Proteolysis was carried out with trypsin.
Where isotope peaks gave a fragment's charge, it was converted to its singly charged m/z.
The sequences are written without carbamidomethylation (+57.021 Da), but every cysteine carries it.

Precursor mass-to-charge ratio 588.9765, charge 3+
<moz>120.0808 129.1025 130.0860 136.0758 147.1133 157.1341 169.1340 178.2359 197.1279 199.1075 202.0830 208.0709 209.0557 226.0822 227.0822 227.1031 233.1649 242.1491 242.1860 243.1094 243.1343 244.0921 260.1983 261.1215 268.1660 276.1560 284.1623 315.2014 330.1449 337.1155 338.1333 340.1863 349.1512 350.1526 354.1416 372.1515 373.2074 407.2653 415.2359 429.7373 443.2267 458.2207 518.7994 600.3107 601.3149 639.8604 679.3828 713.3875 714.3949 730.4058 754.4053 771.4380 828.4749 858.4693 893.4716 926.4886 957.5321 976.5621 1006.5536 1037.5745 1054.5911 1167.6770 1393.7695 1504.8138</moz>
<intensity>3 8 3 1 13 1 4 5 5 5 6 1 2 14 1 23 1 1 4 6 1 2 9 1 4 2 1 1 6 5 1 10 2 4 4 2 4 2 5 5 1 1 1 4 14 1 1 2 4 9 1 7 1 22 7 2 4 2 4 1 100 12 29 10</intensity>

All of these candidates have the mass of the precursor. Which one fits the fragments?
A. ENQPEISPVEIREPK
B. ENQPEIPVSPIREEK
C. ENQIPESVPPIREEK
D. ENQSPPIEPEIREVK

(B)
The number of matched b and y ions is 8 for A, 11 for B, 7 for C and 4 for D.

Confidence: secure
Annotation:
mz,ion
147.1133,y1
276.1560,y2
771.4380,y6
858.4693,y7
429.7373,y7++
957.5321,y8
1054.5911,y9
1167.6770,y10
1393.7695,y12
244.0921,b2
372.1515,b3
129.1025,y1-H2O
130.0860,y1-NH3
754.4053,y6-NH3
639.8604,y11-H2O++
1504.8138,y13-NH3
226.0822,b2-H2O
354.1416,b3-H2O
169.1340,int(PV-CO)
197.1279,int(PV)
199.1075,int(PE-CO)
227.1031,int(PE)
243.1094,int(NQ)
243.1343,int(EI)
284.1623,int(PVS)
340.1863,int(PEI)